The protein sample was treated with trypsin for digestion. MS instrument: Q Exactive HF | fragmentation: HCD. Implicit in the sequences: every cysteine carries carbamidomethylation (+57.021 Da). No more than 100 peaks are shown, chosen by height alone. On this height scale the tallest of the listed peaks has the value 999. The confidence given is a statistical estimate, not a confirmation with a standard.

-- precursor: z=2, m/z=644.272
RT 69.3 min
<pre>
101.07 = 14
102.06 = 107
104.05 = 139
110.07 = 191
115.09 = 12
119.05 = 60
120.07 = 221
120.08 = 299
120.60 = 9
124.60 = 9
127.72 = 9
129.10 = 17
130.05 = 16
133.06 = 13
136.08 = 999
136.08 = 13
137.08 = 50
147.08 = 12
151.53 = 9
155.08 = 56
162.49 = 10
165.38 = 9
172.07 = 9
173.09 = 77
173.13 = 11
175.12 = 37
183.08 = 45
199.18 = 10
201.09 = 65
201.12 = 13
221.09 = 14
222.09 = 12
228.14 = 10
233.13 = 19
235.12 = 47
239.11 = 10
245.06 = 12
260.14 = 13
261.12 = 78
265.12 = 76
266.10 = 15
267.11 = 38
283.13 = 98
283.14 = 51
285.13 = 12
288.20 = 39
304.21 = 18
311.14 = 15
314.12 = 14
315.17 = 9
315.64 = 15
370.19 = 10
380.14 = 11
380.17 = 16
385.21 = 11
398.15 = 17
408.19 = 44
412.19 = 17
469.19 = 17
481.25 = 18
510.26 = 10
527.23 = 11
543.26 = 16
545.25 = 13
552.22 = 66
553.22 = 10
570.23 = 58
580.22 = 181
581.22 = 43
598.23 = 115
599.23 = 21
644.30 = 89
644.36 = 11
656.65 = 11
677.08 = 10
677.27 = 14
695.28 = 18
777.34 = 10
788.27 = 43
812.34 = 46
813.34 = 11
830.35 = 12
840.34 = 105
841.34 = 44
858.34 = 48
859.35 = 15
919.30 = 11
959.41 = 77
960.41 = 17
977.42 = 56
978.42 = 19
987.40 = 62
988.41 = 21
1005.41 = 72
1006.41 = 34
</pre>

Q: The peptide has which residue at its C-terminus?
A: Threonine, T.

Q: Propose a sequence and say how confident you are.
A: EAMEHPYFYT - 0.99

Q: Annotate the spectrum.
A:
136.08  immonium Y
120.08  immonium F
120.07  y1
110.07  immonium H
580.22  b5-H2O
104.05  immonium M
598.23  b5
102.06  a1
840.34  b7-H2O
283.13  y2
261.12  PY internal
173.09  a2
265.12  y2-H2O
1005.41  b8
201.09  b2
987.40  b8-H2O
570.23  a5
977.42  a8
283.14  YF-CO internal
137.08  immonium Y isotope
858.34  b7
235.12  HP internal
183.08  b2-H2O
408.19  PYF internal
841.34  b7-H2O isotope
581.22  b5-H2O isotope
267.11  EH internal
1006.41  b8 isotope
599.23  b5 isotope
988.41  b8-H2O isotope
233.13  PY-CO internal
978.42  a8 isotope
695.28  b6
398.15  MEH internal
469.19  AMEH internal
412.19  y3-H2O
311.14  YF internal
859.35  b7 isotope
677.27  b6-H2O
314.12  b3-H2O
545.25  HPYF internal
830.35  a7
380.14  MEH-H2O internal
239.11  EH-CO internal

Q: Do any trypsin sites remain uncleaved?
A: Zero missed sites.

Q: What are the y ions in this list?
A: y1 and y2.

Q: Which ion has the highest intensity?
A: You are looking at immonium Y at m/z 136.08, which corresponds to the immonium ion of tyrosine.

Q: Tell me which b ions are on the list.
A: b2, b5, b6, b7 and b8.